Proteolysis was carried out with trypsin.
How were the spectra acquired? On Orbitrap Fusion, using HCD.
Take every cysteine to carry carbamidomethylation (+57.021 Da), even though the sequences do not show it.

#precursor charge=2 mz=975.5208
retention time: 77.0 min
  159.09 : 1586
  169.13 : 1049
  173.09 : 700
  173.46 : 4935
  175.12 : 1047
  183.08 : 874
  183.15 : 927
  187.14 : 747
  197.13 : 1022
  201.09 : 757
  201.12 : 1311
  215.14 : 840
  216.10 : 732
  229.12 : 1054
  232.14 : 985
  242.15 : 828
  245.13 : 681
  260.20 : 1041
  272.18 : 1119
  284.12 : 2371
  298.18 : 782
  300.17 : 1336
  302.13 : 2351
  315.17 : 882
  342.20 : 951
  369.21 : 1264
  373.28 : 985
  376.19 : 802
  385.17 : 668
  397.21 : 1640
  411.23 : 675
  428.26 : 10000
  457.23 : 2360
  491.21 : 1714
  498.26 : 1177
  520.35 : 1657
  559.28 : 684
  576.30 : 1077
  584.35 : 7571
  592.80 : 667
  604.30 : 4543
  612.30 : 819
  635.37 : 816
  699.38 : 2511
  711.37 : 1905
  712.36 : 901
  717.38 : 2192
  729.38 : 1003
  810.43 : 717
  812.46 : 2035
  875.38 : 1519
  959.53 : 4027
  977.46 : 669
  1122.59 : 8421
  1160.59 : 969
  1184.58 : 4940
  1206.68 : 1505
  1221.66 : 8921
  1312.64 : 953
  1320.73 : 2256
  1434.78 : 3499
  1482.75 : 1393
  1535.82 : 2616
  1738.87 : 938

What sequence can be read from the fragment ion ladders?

Precursor at m/z 975.5208 and 2+, hence neutral mass 1949.027 Da.

y series read C-terminus first; origin at water plus a proton (19.018):
y1 175.12: +156.10 = R
y2 232.14: +57.02 = G
y4 428.26: +196.12 = a gap consistent with P + V
y(n) 584.35: +156.09 = a gap consistent with R, or G + V
y(n) 699.38: +115.03 = D
y(n) 812.46: +113.08 = L/I
y(n) 959.53: +147.07 = F
y(n) 1122.59: +163.06 = Y
y(n) 1221.66: +99.07 = V
y(n) 1320.73: +99.07 = V
y(n) 1434.78: +114.05 = N
y(n) 1535.82: +101.04 = T
Remainder from the last y ion to MH+: 414.21 = an open gap

b series read N-terminus first; origin at a proton (1.007):
b2 201.09: +200.08 = a gap consistent with A + E
b3 302.13: +101.04 = T
b(n) 729.38: +427.25 = an open gap

Given the precursor mass, the b ion at 302.13 and the y ion at 1535.82 break bonds that are 113.09 apart: L/I

Combined: [gap 200.08]TLTNVVYFLD[gap 156.09][gap 196.12]GR. These steps give only the mass of each gap. I and L are not distinguished.

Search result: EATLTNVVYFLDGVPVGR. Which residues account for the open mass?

200.08: EA, 200.080 by calculation
156.09: GV, 156.090 by calculation
196.12: PV, 196.121 by calculation
The whole peptide comes to 1949.026 Da, against 1949.027 measured.

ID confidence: very strong
Peak labels: 428.26 = y4 | 1221.66 = y11 | 1122.59 = y10 | 584.35 = y6 | 959.53 = y9 | 1434.78 = y13 | 1535.82 = y14 | 699.38 = y7 | 284.12 = b3-H2O | 302.13 = b3 | 1320.73 = y12 | 812.46 = y8 | 711.37 = b7-H2O | 397.21 = b4-H2O | 201.12 = internal LD-CO | 498.26 = b5-H2O | 229.12 = internal LD | 169.13 = internal VP-CO | 175.12 = y1 | 197.13 = internal VP | 729.38 = b7 | 232.14 = y2 | 315.17 = internal TNV | 183.08 = b2-H2O | 215.14 = internal TL | 612.30 = b6-H2O | 376.19 = internal FLD | 201.09 = b2 | 187.14 = internal TL-CO | 216.10 = internal TN | 810.43 = b8-H2O | 173.09 = a2 | 411.23 = y4-NH3